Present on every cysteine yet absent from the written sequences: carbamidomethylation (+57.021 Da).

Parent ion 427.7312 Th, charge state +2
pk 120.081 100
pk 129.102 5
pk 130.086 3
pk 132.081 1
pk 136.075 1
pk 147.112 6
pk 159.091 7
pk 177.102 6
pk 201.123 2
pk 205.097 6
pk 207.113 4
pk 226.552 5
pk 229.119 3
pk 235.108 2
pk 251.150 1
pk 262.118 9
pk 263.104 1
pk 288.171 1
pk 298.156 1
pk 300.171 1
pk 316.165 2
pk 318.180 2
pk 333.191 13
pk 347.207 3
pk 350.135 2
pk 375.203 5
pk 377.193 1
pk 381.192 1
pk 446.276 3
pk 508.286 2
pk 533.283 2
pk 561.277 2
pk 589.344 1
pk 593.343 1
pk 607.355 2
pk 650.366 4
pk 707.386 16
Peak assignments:
immonium F 120.081
y1-H2O 129.102
y1-NH3 130.086
y1 147.112
immonium W 159.091
a2 177.102
b2 205.097
b3 262.118
int(LW) 300.171
y2-NH3 316.165
int(GFL) 318.180
y2 333.191
int(GGFL) 375.203
y3 446.276
y4 593.343
y5 650.366
y6 707.386
Top hit: FGGFLWK (99%)
Modifications: none
Elemental formula: C45H59N9O8
Error: -1.0 ppm
Intensity explained: 82%
Protein: Permease (DUF2074) (Ferpe_0802, H9UBM5)
Protein's organism: Fervidobacterium pennivorans
Measured neutral mass: 853.448 Da
Stretches of unproven order: none

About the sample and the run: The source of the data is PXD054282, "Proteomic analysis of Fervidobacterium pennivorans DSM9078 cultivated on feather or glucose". The sample was prepared from Fervidobacterium pennivorans DSM 9078. Sample details: strain: DSM 9078; genome: CP003260. Cleaved with trypsin. The peptides were measured on Orbitrap Exploris 480.